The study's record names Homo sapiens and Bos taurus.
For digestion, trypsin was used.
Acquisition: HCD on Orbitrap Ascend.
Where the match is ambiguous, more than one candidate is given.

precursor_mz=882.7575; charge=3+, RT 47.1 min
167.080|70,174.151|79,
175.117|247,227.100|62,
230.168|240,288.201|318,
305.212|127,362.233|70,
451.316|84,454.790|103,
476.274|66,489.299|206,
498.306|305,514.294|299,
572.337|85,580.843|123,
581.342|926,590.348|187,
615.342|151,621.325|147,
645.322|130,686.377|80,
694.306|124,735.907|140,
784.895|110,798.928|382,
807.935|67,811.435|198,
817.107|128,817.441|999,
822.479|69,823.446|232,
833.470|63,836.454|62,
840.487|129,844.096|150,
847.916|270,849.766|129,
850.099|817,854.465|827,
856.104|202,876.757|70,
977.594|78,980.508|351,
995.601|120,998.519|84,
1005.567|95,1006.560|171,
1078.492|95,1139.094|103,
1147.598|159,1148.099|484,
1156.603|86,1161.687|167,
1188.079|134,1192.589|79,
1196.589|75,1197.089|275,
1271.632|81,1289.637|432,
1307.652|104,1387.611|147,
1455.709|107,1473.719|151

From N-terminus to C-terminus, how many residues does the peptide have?
The peptide is 19 residues long.

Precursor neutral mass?
2645.251 Da, from (m/z − 1.00728) × 3.

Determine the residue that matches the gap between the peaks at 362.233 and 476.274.
The gap is 114.041, which matches asparagine (N), residue mass 114.043.

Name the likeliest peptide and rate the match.
(tmtpro)-GNK(tmtpro)SPS(ph)PPDGS(ph)PAATPEIR
How sure: 0.85
Could also be: (tmtpro)-GNK(tmtpro)S(ph)PSPPDGS(ph)PAATPEIR (0.15)
These differ only in where the modification sits.

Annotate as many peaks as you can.
ion	m/z
y1	175.117
internal-PE	227.100
y2	288.201
cleaved tag	305.212
b1	362.233
b3 2+	454.790
b2	476.274
b4-H2O 2+	489.299
b4 2+	498.306
y4	514.294
b6-H3PO4 2+	581.342
y5	615.342
b6-H2O 2+	621.325
y13-H3PO4 2+	645.322
y6	686.377
y13 2+	694.306
b9-H3PO4 2+	735.907
b9 2+	784.895
y8-H2O	836.454
b11-H3PO4 2+	847.916
parent-H3PO4 3+	850.099
y8	854.465
parent-H2O 3+	876.757
b4-H2O	977.594
y10-H3PO4	980.508
b4	995.601
y10	1078.492
b6-H3PO4	1161.687
y12-H3PO4	1192.589
y13-H3PO4	1289.637
y13	1387.611

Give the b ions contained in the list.
b1, b2, b3, b4 and b9.

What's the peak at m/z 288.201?
m/z 288.201 is labelled y2, which refers to the last 2 residues (IR), charge 1+.